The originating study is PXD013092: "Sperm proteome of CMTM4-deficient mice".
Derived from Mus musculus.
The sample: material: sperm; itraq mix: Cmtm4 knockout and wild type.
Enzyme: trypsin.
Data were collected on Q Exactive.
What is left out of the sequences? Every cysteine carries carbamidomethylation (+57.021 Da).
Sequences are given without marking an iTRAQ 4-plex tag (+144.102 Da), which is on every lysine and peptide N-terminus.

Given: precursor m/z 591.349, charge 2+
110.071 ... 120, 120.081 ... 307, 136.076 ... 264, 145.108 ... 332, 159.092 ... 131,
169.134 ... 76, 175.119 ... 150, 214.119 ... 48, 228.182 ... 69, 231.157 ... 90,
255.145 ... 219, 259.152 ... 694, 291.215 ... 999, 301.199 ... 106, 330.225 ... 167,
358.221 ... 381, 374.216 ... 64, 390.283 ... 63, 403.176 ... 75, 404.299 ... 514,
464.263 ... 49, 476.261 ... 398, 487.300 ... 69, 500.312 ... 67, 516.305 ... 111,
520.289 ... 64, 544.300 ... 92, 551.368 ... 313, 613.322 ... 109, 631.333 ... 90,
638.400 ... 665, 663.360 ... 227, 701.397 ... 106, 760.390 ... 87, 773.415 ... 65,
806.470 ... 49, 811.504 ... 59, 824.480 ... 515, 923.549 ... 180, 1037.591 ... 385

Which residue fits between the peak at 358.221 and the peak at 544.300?
Observed difference: 186.079. Matching residue: tryptophan (W). Residue mass: 186.079.

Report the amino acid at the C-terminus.
The residue is lysine (K).

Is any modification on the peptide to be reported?
No modifications to list.

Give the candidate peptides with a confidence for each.
NVWSFLK 99%

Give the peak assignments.
291.215 (y1) | 404.299 (y2) | 551.368 (y3) | 638.400 (y4) | 824.480 (y5) | 923.549 (y6) | 259.152 (b1) | 358.221 (b2) | 544.300 (b3) | 631.333 (b4) | 806.470 (y5-H2O) | 613.322 (b4-H2O) | 760.390 (b5-H2O) | 231.157 (a1) | 330.225 (a2) | 516.305 (a3) | 120.081 (Imm-F) | 159.092 (Imm-W) | 145.108 (tag ion)